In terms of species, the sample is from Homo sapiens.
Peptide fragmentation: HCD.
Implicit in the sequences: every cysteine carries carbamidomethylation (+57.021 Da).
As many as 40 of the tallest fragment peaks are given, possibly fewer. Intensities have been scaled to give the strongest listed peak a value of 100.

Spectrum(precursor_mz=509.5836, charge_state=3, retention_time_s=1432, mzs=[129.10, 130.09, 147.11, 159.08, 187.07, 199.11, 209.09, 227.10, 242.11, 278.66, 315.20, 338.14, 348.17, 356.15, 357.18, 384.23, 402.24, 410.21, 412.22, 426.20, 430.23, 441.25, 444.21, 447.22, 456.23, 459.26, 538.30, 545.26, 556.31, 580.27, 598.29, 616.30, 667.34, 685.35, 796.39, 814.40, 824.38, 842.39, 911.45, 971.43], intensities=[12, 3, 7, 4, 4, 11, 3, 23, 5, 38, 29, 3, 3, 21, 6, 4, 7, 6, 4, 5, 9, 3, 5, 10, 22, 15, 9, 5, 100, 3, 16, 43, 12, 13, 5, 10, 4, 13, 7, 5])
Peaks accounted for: y1 +K (147.11); y3 +PA (315.20); y4 +S (402.24); y5 +G (459.26); y6 +P (556.31); y6²⁺ (278.66); y7 +E (685.35); y8 +E (814.40); y9 +P (911.45); y9²⁺ (456.23); b2 +GE (187.07); b4 +KE (444.21); b5 +T (545.26); b6 +A (616.30); b8 +PE (842.39); b9 +E (971.43); y1-H2O (129.10); y1-NH3 (130.09); y4-H2O (384.23); y5-H2O (441.25); y6-H2O (538.30); y7-H2O (667.34); y8-H2O (796.39); y9-H2O²⁺ (447.22); b4-H2O (426.20); b6-H2O (598.29); b7-H2O²⁺ (348.17); b8-H2O (824.38); a2 (159.08); internal-PE-CO (199.11); internal-PE-H2O (209.09); internal-PE (227.10); internal-PGS (242.11); internal-PEE-H2O (338.14); internal-PEE (356.15); internal-PGSPA (410.21); internal-KETA (430.23)
Candidate: GEKETAPEEPGSPAK
Est. probability: 0.99
Modified residues: none; Precursor mass error: +1.9 ppm; Share of listed intensity explained: 97%; Bond coverage: 11 of 14; From protein: Beta-adducin (ADD2, P35612); Protein positions: 581-595; Observed mass: 1525.729 Da; Order not fixed by the main ion series: G1-E2, K3-E4, P13-A14